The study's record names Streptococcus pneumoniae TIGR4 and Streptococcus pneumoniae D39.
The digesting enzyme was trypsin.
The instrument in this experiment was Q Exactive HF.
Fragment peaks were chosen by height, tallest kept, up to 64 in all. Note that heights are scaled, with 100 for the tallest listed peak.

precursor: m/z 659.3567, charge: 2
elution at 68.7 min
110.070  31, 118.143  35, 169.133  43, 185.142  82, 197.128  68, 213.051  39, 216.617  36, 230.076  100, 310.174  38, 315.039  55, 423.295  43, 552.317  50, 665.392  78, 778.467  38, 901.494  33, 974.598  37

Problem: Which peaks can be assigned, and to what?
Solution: internal PV-28 (169.133); internal PV (197.128); b2-17 (213.051); b2 (230.076); y2 (310.174); internal PVII (423.295); y6 (778.467)

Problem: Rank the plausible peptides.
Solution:
* DNNPVIILEYK [firm]

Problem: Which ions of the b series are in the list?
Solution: b2.

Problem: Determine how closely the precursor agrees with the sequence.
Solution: Theoretical m/z 659.3561; mass error +0.9 ppm.

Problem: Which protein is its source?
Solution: Acetoin dehydrogenase, E1 component, beta subunit, putative (SPD_1027, A0A0H2ZQ55, Streptococcus pneumoniae), residues 166 to 176.